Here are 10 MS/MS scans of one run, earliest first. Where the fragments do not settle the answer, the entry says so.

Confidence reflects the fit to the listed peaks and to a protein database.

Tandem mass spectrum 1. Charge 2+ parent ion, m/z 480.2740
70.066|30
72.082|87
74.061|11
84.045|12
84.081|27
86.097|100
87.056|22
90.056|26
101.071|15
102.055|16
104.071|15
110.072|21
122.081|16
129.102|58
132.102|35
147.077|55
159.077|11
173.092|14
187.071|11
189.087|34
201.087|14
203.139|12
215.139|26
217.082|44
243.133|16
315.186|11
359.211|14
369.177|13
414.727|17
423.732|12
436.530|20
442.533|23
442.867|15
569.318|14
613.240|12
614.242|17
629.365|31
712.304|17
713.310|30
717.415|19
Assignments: immonium L/I 86.097; y1 132.102; immonium K-NH3 84.081; a2 215.139; y6 717.415; b7(2+) 414.727; immonium E 102.055; b2 243.133; y6(2+) 359.211; y7(2+) 423.732; y2 203.139; immonium E-H2O 84.045
Suggested sequence: LEKEEKAL, probability 0.95
PTMs: none | Molecular formula: C42H74N10O15 | Intensity explained: 31% | Organism: Homo sapiens | Order not fixed by the main ion series: K3-K6

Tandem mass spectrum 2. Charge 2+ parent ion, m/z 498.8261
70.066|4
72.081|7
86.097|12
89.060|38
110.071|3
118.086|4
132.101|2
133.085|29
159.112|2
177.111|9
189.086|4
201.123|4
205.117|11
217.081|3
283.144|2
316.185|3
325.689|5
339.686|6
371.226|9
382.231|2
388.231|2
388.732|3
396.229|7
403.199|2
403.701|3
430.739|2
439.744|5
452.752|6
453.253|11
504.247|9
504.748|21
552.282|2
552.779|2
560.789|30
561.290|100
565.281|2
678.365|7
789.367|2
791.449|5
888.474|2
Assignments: immonium L/I 86.097; immonium V 72.081; immonium P 70.066; a2 201.123; y1 132.101
Suggested sequence: VEKKPLVAL, probability 0.60; or anything else, probability 0.40

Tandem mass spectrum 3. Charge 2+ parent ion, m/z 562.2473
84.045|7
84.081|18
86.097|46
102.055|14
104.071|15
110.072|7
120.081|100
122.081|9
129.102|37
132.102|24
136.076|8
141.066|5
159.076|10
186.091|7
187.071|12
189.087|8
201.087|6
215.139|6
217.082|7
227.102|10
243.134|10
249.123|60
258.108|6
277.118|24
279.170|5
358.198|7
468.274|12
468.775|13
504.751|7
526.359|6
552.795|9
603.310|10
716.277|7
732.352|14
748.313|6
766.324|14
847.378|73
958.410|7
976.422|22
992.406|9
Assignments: immonium F 120.081; y7 847.378; a2 249.123; immonium L/I 86.097; b2 277.118; y1 132.102; y8 976.422; y6 732.352; immonium E 102.055; y2-H2O 243.134; y5 603.310; immonium E-H2O 84.045; y8-H2O 958.410; int. AE 201.087
Suggested sequence: FEDEDRAEL, probability 0.99
PTMs: none | Molecular formula: C47H70N12O20 | Intensity explained: 62% | Organism: Homo sapiens | Order not fixed by the main ion series: D5-E8

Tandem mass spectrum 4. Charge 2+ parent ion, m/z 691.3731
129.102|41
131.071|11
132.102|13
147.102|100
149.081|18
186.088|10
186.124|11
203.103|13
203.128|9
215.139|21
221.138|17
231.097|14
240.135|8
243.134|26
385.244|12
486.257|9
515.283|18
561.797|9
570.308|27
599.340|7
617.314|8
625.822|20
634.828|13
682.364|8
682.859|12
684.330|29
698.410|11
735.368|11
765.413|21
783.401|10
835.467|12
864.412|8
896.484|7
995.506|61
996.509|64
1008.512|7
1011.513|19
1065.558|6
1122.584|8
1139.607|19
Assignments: y6 684.330; y10(2+) 570.308; b2 243.134; a2 215.139; b11(2+) 625.822; y9 1011.513; y10 1139.607; y1 132.102; y11(2+) 634.828; precursor-NH3(2+) 682.859; b7 835.467; b6 698.410; y7 783.401; b4 486.257; b10(2+) 561.797; precursor-H2O(2+) 682.364; b10 1122.584; b11-NH3(2+) 617.314; y8 896.484; b5 599.340; b9 1065.558
Suggested sequence: IEKDLVHTEGQL, probability 0.99
PTMs: none | Molecular formula: C60H100N16O21 | Intensity explained: 39% | Organism: Homo sapiens | Order not fixed by the main ion series: T8-E9

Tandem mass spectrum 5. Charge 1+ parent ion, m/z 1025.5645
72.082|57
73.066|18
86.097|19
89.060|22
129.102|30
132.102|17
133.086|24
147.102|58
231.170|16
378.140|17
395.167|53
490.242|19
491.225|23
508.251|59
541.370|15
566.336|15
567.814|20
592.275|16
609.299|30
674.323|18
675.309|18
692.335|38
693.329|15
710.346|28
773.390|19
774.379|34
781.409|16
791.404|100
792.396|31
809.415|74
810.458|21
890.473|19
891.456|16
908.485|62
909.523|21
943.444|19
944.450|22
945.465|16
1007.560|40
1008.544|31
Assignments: b7-H2O 791.404; b7 809.415; b8 908.485; b4 508.251; immonium V 72.082; b3 395.167; precursor-H2O 1007.560; b6-H2O 692.335; precursor-NH3 1008.544; b5 609.299; b6 710.346; b4-NH3 491.225; b4-H2O 490.242; b8-H2O 890.473; immonium L/I 86.097; b8-NH3 891.456; b5-NH3 592.275
Suggested sequence: QEHITTVVV, probability 0.99
PTMs: none | Molecular formula: C45H76N12O15 | Intensity explained: 58% | Organism: Homo sapiens | Order not fixed by the main ion series: Q1-H3

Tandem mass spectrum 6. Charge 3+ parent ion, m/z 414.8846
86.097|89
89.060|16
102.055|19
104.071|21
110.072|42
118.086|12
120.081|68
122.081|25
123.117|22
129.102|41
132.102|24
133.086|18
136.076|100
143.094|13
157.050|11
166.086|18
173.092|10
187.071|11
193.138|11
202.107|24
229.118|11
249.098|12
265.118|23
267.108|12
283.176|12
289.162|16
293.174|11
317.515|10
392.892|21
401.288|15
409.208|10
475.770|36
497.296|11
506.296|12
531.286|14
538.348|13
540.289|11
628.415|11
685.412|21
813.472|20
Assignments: immonium Y 136.076; immonium L/I 86.097; immonium F 120.081; immonium H 110.072; y7(2+) 475.770; y1 132.102; a2 265.118; y5 685.412; y6 813.472; immonium E 102.055; y3 401.288; y8-H2O(2+) 531.286; y4 538.348; int. EH-H2O 249.098; int. EH 267.108; y8(2+) 540.289; y7(3+) 317.515; precursor-NH3(3+) 409.208
Suggested sequence: YEHQFHLRL, probability 0.99
PTMs: none | Molecular formula: C58H83N17O14 | Intensity explained: 60% | Organism: Homo sapiens | Order not fixed by the main ion series: L7-R8

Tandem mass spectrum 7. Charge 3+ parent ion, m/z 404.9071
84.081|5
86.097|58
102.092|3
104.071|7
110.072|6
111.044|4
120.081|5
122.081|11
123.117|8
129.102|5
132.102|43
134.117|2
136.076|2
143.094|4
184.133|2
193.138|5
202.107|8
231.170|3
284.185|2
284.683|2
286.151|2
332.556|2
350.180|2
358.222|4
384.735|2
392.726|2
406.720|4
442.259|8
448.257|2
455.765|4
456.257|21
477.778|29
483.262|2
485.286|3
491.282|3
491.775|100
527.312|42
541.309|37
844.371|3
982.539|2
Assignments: b8(2+) 491.775; immonium L/I 86.097; y1 132.102; b9(2+) 541.309; b7(2+) 456.257; b6(2+) 406.720; y2 231.170; b5(2+) 350.180; b8 982.539; b8-NH3(2+) 483.262; b2 286.151
Suggested sequence: REQRELVAVL, probability 0.99
PTMs: none | Molecular formula: C52H93N17O16 | Intensity explained: 60% | Organism: Homo sapiens | Order not fixed by the main ion series: R1-E2, Q3-E5

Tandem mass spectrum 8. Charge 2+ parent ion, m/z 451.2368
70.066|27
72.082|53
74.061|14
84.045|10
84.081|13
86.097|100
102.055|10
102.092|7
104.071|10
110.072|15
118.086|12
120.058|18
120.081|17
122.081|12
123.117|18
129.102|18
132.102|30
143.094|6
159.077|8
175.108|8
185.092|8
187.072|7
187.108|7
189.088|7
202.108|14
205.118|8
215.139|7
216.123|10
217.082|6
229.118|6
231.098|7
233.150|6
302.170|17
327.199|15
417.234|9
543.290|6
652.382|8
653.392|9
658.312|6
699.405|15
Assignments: immonium V 72.082; immonium P 70.066; y3 302.170; y1 118.086; immonium E 102.055; immonium E-H2O 84.045; y2 205.118; a2 189.088; y2-H2O 187.108; b2 217.082
Suggested sequence: SEGVQVPSV, probability 0.98
PTMs: none | Molecular formula: C38H64N10O15 | Intensity explained: 27% | Order not fixed by the main ion series: S1-E2, G3-V6

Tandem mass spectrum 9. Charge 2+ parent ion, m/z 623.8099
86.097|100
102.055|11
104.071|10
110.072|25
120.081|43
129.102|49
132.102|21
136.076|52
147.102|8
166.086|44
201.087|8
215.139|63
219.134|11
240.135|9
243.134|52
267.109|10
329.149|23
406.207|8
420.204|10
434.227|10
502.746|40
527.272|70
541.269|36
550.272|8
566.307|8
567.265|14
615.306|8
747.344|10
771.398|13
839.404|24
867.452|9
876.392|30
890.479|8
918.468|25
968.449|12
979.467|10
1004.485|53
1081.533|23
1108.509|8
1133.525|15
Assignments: immonium L/I 86.097; a2 215.139; y7 1004.485; immonium Y 136.076; b2 243.134; y1 166.086; immonium F 120.081; y7(2+) 502.746; b8(2+) 541.269; y6 876.392; b7 918.468; y2 329.149; b8 1081.533; y8 1133.525; y8(2+) 567.265; b6 771.398; immonium E 102.055; y5 747.344; a7 890.479
Suggested sequence: LEKERDFYF, probability 0.99
PTMs: none | Molecular formula: C59H83N13O17 | Intensity explained: 66% | Order not fixed by the main ion series: R5-D6

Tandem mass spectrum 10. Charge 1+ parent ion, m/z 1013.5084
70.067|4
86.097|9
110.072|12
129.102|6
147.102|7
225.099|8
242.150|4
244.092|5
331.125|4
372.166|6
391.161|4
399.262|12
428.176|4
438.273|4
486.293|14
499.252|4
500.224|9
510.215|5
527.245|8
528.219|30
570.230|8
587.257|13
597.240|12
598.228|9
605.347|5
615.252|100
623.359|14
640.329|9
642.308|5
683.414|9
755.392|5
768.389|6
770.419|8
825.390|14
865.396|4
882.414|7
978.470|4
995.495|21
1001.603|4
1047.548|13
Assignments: b5 615.252; b4 528.219; precursor-H2O 995.495; b7 825.390; y6 623.359; y5 486.293; a5 587.257; y4 399.262; immonium H 110.072; b5-H2O 597.240; a4 500.224; b5-NH3 598.228; immonium L/I 86.097; y7 770.419; int. HS 225.099; b8 882.414; int. FHS 372.166; y6-H2O 605.347; b2 244.092; b4-H2O 510.215; b3 391.161; immonium P 70.067; b8-NH3 865.396
Suggested sequence: NEFHSPIGL, probability 0.99
PTMs: none | Molecular formula: C46H68N12O14 | Intensity explained: 75% | Organism: Homo sapiens | Order not fixed by the main ion series: N1-E2, P6-I7

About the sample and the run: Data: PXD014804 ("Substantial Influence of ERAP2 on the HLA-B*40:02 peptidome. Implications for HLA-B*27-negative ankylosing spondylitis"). The sample derives from Homo sapiens. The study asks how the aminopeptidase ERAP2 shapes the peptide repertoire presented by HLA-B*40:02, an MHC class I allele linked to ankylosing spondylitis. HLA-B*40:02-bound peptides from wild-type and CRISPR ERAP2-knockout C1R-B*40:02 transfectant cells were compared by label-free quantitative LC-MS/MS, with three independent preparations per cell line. Experimental condition: strain: HMy2.C1R transfected with HLA-B*40:02; material: B lymphoblastoid cells; extract: HLA class I-bound peptides (W6/32 immunoaffinity, acid elution). Proteolytic digestion was not part of the sample preparation. Tandem mass spectra were obtained on Q Exactive by means of HCD fragmentation.